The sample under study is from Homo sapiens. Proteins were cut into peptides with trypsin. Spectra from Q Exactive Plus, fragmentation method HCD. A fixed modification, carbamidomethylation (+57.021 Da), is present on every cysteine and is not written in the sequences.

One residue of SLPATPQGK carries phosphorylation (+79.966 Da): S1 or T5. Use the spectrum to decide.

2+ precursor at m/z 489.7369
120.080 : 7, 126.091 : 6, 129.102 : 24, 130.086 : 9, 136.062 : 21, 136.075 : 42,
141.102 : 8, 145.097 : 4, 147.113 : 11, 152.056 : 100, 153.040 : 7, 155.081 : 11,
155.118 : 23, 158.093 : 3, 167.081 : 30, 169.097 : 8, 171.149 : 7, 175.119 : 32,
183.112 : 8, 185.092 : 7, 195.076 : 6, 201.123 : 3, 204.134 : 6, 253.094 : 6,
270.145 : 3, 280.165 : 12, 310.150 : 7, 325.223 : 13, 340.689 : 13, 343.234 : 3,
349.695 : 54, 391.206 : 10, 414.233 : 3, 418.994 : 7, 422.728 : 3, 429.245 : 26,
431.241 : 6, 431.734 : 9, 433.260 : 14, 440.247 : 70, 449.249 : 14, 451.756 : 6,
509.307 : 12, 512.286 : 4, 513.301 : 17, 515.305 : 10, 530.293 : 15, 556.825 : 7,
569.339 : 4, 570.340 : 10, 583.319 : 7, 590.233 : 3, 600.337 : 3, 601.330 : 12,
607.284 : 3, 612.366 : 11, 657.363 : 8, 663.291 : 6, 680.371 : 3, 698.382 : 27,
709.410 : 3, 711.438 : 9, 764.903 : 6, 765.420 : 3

It sits on S1: S[Phospho]LPATPQGK. Localization to S1 is in line with y7^2+ at 349.695, y5 at 530.293 and y7 at 698.382; localization to T5 is not.

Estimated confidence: very high, 99%
Assigned peaks: y1 = 147.113; y2 = 204.134; y4 = 429.245; y5 = 530.293; y6 = 601.330; y7 = 698.382; y7^2+ = 349.695; y1-18 = 129.102; y1-17 = 130.086; y5-18 = 512.286; y6-18 = 583.319; y7-18 = 680.371; y7-18^2+ = 340.689; b2-98 = 183.112; b3-98 = 280.165; a2 = 253.094; int(PAT) = 270.145